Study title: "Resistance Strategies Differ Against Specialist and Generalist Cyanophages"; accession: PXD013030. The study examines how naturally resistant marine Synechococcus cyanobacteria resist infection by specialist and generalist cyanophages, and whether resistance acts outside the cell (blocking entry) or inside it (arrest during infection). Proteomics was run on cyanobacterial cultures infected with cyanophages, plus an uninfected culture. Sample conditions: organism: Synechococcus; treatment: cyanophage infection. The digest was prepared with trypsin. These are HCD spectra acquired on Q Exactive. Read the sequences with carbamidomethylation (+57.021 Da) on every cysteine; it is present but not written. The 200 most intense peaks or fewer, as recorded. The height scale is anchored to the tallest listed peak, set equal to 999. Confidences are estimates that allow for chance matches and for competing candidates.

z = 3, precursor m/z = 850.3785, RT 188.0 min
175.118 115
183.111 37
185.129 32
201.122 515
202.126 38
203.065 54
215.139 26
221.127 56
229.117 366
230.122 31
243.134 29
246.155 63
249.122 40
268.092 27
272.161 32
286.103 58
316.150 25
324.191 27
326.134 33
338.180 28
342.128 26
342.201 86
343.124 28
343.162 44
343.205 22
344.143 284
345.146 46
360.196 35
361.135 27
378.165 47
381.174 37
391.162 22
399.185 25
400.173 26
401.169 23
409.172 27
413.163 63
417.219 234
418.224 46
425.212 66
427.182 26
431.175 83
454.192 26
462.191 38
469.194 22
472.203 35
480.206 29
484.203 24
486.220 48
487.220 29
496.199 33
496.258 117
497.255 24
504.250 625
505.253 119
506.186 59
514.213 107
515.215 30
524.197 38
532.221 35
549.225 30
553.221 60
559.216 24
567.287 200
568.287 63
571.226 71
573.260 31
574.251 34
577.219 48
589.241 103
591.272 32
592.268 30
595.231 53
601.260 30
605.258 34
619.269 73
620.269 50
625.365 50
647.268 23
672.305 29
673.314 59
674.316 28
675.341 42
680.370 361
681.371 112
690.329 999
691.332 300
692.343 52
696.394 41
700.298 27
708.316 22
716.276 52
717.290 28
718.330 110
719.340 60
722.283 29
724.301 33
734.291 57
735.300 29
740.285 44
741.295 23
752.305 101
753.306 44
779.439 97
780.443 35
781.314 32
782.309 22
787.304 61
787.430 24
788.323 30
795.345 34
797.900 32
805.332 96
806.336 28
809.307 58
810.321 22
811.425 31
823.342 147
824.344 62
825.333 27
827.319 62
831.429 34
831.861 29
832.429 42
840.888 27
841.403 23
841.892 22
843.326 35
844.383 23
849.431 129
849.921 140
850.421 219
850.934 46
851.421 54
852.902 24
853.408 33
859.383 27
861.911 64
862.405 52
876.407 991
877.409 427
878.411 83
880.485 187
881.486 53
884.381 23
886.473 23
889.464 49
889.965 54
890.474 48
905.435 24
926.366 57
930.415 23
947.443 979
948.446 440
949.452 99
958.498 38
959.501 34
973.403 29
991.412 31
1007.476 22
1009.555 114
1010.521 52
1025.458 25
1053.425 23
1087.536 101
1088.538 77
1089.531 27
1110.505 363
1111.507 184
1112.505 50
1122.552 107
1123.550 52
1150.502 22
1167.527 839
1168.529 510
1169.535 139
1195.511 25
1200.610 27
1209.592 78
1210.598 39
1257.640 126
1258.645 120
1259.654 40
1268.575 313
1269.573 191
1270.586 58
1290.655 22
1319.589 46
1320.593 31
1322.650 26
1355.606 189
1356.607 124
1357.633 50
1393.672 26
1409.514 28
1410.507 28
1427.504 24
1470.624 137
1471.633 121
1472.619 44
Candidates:
- VTSECYSPEDN[Deamidated]GSLETVIAASYR (prob. 0.80)
Identified fragments: y1 at 175.118, b2-H2O at 183.111, b2 at 201.122, b2+i at 202.126, y2 at 338.180, b4-H2O at 399.185, y3 at 425.212, b5-H2O at 559.216, y5 at 567.287, y5+i at 568.287, y6 at 680.370, y6+i at 681.371, b6-H2O at 722.283, b6 at 740.285, y7 at 779.439, y7+i at 780.443, b7-H2O at 809.307, b7 at 827.319, parent-H2O^3 at 844.383, y16-H2O^2 at 852.902, y16-H2O^2+i at 853.408, y16^2 at 861.911, y16^2+i at 862.405, y8 at 880.485, y8+i at 881.486, b9 at 1053.425, b13-H2O at 1409.514, b13-H2O+i at 1410.507